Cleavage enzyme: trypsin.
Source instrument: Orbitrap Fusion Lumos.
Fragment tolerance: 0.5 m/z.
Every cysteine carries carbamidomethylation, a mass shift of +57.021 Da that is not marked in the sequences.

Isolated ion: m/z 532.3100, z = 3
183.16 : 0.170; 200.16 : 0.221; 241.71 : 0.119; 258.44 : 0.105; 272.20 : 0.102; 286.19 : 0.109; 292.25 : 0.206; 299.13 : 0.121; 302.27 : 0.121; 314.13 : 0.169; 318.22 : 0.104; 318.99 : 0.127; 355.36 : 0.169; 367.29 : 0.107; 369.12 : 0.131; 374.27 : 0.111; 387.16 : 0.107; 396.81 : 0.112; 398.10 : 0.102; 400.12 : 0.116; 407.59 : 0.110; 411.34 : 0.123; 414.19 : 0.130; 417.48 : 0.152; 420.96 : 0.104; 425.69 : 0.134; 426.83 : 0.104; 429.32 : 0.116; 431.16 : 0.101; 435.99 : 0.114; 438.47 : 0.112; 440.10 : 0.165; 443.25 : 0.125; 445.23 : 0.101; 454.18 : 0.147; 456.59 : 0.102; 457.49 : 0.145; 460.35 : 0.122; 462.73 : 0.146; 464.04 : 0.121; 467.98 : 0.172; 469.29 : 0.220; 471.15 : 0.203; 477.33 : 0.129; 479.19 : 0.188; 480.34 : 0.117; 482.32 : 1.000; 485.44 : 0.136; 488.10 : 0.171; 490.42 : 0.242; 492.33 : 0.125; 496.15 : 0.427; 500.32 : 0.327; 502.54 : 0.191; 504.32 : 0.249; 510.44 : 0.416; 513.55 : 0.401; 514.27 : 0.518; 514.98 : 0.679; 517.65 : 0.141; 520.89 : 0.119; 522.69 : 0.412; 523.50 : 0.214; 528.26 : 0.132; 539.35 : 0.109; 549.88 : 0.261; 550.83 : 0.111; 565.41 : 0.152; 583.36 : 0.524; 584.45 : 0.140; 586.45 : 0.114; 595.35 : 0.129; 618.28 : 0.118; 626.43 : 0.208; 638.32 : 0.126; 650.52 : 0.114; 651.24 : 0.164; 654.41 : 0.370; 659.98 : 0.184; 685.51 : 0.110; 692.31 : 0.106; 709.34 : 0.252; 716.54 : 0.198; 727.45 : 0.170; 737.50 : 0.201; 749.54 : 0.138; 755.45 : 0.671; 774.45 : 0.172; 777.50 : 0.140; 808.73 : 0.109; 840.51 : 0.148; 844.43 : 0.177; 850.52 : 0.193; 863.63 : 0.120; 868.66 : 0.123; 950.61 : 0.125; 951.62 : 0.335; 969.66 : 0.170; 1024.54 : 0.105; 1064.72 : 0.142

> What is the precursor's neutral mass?
Computed: 1593.908 Da. Method: (m/z − 1.00728) × 3.

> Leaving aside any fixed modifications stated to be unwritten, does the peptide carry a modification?
The answer is no.

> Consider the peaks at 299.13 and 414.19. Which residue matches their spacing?
The residue mass of aspartate (D) is 115.03, which matches the gap of 115.06.

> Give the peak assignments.
y4: 482.32
y7: 755.45
y5: 583.36
y6: 654.41
b2: 200.16
b6: 626.43
b7: 727.45
y9: 969.66
b8: 840.51
y5 iso1: 584.45
y9²⁺: 485.44
b4: 414.19
b3: 299.13
y3-H2O: 367.29
b8²⁺: 420.96
y2: 272.20

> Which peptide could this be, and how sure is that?
1. AQVDVLTLTATPIPR (confident)

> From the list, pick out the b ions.
b2, b3, b4, b6, b7 and b8.

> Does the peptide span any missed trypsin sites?
None were missed.

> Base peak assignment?
It is y4 at m/z 482.32: the last 4 residues (PIPR), charge 1+.

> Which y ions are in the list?
y2, y4, y5, y6, y7 and y9.